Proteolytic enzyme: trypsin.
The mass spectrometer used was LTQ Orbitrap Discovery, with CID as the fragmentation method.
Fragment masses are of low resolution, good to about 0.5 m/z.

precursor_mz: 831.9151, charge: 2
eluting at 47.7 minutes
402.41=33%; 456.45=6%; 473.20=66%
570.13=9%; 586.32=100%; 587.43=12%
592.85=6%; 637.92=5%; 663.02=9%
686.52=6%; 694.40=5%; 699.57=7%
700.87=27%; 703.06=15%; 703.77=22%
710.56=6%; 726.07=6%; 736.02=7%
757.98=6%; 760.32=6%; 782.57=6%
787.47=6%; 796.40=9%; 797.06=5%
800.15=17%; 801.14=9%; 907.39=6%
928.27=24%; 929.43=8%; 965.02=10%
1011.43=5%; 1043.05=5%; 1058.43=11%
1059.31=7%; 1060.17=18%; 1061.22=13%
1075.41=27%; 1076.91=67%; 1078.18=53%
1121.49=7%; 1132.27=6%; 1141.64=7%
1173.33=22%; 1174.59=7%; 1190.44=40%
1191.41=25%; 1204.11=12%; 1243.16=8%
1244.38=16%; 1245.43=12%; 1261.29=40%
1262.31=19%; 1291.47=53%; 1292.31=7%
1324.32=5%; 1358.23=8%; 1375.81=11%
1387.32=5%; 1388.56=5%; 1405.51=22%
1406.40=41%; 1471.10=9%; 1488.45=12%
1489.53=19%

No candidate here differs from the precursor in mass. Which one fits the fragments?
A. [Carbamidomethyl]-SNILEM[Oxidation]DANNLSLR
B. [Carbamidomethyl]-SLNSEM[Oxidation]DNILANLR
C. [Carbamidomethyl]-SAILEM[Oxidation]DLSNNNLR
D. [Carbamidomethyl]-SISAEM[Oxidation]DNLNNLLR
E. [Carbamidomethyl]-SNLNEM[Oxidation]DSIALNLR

Choice B ([Carbamidomethyl]-SLNSEM[Oxidation]DNILANLR). Matching the b and y ions to the spectrum gives 7 for A, 15 for B, 6 for C, 6 for D and 9 for E.

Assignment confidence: fairly confident, 85%
Fragment matches: y3 402.41, y4 473.20, b5-H2O 570.13, y5 586.32, y5 13C 587.43, y12 2+ 703.06, y7-NH3 796.40, y8 928.27, y8 13C 929.43, y9-NH3 1058.43, b9-NH3 1060.17, b9-NH3 13C 1061.22, y9 1075.41, b10-NH3 1173.33, b10 1190.44, b10 13C 1191.41, b11-NH3 1244.38, b11-NH3 13C 1245.43, b11 1261.29, b11 13C 1262.31, y11 1291.47, y11 13C 1292.31, y12-NH3 1388.56, y12 1405.51, b13 1488.45